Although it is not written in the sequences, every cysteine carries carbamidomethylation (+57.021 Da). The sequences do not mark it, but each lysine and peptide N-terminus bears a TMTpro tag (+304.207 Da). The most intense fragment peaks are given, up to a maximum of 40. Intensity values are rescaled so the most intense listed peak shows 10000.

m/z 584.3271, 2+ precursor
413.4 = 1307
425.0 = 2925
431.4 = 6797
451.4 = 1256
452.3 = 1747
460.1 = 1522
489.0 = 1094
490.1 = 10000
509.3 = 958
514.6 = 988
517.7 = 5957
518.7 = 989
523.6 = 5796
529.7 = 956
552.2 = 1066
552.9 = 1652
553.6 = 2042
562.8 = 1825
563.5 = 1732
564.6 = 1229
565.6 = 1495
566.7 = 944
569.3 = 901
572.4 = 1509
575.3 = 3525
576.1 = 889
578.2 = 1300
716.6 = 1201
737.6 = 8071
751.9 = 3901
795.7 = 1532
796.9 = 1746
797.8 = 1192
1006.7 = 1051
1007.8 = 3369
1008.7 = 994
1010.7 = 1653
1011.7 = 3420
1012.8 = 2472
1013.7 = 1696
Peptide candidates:
1. FLGDQQR: 0.85
Mods: only the fixed ones | Formula: C45[13C]7H83N13[15N]2O15 | Calculated monoisotopic mass: 1166.6369 Da | Intensity explained: 25% | Bond coverage: 3 of 6 | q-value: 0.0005 | Species: Homo sapiens | Neutral mass: 1166.640 Da
Labelled peaks:
431.4 → y3 +QQR
716.6 → y6 +LGD
452.3 → b1 +F
565.6 → b2 +L
737.6 → b4 +GD
413.4 → y3-H2O
575.3 → p-H2O²⁺

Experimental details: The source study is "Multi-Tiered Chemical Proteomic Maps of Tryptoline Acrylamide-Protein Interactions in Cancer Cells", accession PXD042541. The sample was obtained from Homo sapiens. Recorded for this sample: strain: Ramos; material: cells. enzyme=trypsin. Dissociation method: CID. Fragment m/z values are accurate only to about 0.5.